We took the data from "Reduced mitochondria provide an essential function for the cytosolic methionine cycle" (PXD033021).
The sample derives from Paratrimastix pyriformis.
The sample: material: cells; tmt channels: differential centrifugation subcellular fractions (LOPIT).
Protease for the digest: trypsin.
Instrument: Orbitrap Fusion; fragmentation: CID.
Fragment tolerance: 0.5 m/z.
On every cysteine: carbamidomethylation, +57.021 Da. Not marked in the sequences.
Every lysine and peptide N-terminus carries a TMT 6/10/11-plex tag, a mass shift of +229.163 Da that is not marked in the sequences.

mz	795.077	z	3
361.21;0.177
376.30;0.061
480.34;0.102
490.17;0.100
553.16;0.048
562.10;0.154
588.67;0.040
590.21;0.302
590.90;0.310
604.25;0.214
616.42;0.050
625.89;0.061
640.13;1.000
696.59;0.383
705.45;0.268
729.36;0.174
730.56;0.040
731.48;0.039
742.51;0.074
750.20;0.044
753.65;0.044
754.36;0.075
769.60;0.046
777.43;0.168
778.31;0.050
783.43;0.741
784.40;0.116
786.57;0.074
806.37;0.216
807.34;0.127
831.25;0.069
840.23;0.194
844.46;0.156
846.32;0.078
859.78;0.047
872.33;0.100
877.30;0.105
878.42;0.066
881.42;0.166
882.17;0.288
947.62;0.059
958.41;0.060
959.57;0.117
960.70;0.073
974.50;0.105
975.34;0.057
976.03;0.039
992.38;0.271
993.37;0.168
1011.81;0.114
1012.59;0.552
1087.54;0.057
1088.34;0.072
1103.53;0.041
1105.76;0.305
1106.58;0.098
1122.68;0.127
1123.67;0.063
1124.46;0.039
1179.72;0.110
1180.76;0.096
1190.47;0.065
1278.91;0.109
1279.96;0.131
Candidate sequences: {"SIGPFDLYGVLDATTNEWR": 0.99}
Mods: only the fixed ones
Theoretical neutral mass: 2382.2059 Da
Share of listed intensity explained: 52%
Cleavages seen: 12 of 18
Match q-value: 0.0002
Precursor neutral mass: 2382.209 Da
Stretches of unproven order: S1-D6, W18-R19
Labelled peaks: 640.13: b10²⁺, 696.59: b11²⁺, 590.21: b9²⁺, 992.38: y8, 705.45: y5, 806.37: y6, 604.25: y4, 840.23: b14²⁺, 361.21: y2, 993.37: y8+i, 881.42: b15-H2O²⁺, 1122.68: b8, 807.34: y6+i, 959.57: b7, 1179.72: b9, 1278.91: b10, 974.50: y8-H2O, 877.30: y7, 480.34: b7²⁺, 490.17: y3, 1180.76: b9+i, 846.32: b6, 960.70: b7+i, 878.42: y7+i, 1123.67: b8+i, 947.62: b16²⁺, 1087.54: y9-H2O, 769.60: y13²⁺